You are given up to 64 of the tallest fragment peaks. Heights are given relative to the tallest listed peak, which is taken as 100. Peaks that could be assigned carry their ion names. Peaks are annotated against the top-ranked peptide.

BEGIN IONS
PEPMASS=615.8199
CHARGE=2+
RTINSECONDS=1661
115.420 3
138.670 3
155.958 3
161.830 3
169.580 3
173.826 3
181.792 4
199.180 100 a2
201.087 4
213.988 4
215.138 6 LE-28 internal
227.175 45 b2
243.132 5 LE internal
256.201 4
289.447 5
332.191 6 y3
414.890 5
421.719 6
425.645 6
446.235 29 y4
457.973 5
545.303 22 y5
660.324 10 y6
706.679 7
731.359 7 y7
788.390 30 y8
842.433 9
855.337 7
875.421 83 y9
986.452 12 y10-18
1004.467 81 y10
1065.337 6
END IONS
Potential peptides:
#1 LLESGADVNQGK (99%)
PTMs: none
Formula: C51H87N15O20
Calculated monoisotopic mass: 1229.6252 Da
Share of listed intensity explained: 83%
Bond coverage: 8 of 11
Protein: Ankyrin repeat and SOCS box protein 9 (ASB9, Q96DX5)
Protein positions: 186-197
Organism: Homo sapiens
Precursor neutral mass: 1229.625 Da
Order taken from the database: Q10-K12

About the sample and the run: Origin (species): Homo sapiens. Enzyme used for proteolysis: trypsin. Frag. method: HCD.